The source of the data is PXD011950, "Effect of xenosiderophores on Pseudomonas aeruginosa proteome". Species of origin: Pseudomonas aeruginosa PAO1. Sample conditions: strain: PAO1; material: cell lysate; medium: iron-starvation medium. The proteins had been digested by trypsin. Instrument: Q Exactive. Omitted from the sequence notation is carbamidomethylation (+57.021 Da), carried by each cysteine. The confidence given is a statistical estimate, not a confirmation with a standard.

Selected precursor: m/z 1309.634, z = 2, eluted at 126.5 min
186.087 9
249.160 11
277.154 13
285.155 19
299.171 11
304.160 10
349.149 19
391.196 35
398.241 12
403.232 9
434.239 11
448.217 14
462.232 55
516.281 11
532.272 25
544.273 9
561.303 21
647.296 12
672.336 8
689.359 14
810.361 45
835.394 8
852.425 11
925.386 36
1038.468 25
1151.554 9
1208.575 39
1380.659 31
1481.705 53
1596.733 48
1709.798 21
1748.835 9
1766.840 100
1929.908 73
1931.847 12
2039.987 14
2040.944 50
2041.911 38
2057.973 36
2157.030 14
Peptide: LYNAVQYGLDTATGLIDYDEVER
Est. probability: 99%
Modified residues: none
Elemental formula: C116H176N28O41
Theoretical neutral mass: 2617.2548 Da
Share of listed intensity explained: 89%
Backbone bonds with an ion: 18 of 22
Measured neutral mass: 2617.253 Da
Marked peaks:
- 186.087: internal-NA
- 249.160: a2
- 277.154: b2
- 285.155: internal-NAV
- 299.171: internal-AVQ
- 304.160: y2
- 349.149: internal-YNA
- 391.196: b3
- 403.232: y3
- 434.239: a4
- 448.217: internal-YNAV
- 462.232: b4
- 532.272: y4
- 544.273: b5-NH3
- 561.303: b5
- 647.296: y5
- 672.336: b6-NH3
- 689.359: b6
- 810.361: y6
- 835.394: b7-NH3
- 852.425: b7
- 925.386: y7
- 1038.468: y8
- 1151.554: y9
- 1208.575: y10
- 1380.659: y12
- 1481.705: y13
- 1596.733: y14
- 1748.835: y16-H2O
- 1766.840: y16
- 1929.908: y17
- 2040.944: y18-NH3
- 2057.973: y18
- 2157.030: y19